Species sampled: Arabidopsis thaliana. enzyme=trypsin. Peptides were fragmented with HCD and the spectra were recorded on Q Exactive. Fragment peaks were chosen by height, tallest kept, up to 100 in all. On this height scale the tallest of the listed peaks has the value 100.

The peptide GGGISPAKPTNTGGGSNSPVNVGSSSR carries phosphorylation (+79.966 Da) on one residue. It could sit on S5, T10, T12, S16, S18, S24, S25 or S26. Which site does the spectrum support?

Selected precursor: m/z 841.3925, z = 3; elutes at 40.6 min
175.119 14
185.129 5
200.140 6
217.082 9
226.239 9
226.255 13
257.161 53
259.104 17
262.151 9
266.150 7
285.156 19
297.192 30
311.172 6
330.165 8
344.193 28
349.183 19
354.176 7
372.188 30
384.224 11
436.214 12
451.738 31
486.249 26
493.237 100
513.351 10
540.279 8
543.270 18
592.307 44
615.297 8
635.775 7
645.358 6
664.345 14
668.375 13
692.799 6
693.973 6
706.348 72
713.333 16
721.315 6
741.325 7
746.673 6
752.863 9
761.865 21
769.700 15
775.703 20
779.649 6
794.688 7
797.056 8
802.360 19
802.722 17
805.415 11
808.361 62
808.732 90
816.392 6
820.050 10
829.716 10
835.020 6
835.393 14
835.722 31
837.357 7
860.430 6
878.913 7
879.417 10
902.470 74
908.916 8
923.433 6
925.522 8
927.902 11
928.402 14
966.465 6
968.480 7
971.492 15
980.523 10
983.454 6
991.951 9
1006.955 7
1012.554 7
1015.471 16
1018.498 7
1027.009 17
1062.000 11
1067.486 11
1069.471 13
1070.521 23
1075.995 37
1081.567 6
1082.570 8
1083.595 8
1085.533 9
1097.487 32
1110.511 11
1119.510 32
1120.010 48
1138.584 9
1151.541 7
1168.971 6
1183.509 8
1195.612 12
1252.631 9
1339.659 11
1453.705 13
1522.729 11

A modification at S18 accounts for y10+ at 1069.471, b16+ at 1339.659 and b17+ at 1453.705, whereas one at S16 does not. Judged by y10+ at 1069.471, b14+ at 1195.612 and b17+ at 1453.705, the fit is to S18 and not to T12. S18 accounts for y5+ at 493.237, y7+ at 706.348 and y9+ at 902.470, which S24 cannot do. Modification site S18, peptide GGGISPAKPTNTGGGSNS(+79.97)PVNVGSSSR.

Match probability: 99%
Assignments: 175.119 = y1+; 200.140 = int(AK); 257.161 = a4+; 259.104 = int(GSN); 262.151 = y2+; 285.156 = b4+; 297.192 = int(PAK); 311.172 = int(PVN); 344.193 = a5+; 349.183 = y3+; 354.176 = b5-H2O+; 372.188 = b5+; 384.224 = int(SPAK); 436.214 = y4+; 451.738 = y9++; 486.249 = y10-H3PO4++; 493.237 = y5+; 540.279 = b7+; 543.270 = y11-H3PO4++; 592.307 = y6+; 615.297 = y13-H3PO4++; 635.775 = y12++; 668.375 = b8+; 692.799 = y14++; 706.348 = y7+; 721.315 = y15++; 761.865 = b18-H3PO4++; 805.415 = y8+; 808.732 = parent-H3PO4+++; 835.393 = parent-H2O+++; 835.722 = parent-NH3+++; 878.913 = y19-H3PO4++; 879.417 = y19-H3PO4++ isotope; 902.470 = y9+; 908.916 = b20++; 927.902 = y19++; 928.402 = y19++ isotope; 971.492 = y10-H3PO4+; 980.523 = b11+; 991.951 = y20++; 1006.955 = b22-NH3++; 1015.471 = b22++; 1027.009 = y22-H3PO4++; 1067.486 = y22-NH3++; 1069.471 = y10+; 1070.521 = y23-H3PO4++; 1075.995 = y22++; 1081.567 = b12+; 1082.570 = b12+ isotope; 1085.533 = y11-H3PO4+; 1110.511 = y23-H2O++; 1119.510 = y23++; 1120.010 = y23++ isotope; 1138.584 = b13+; 1183.509 = y11+; 1195.612 = b14+; 1252.631 = b15+; 1339.659 = b16+; 1453.705 = b17+; 1522.729 = b18-H3PO4+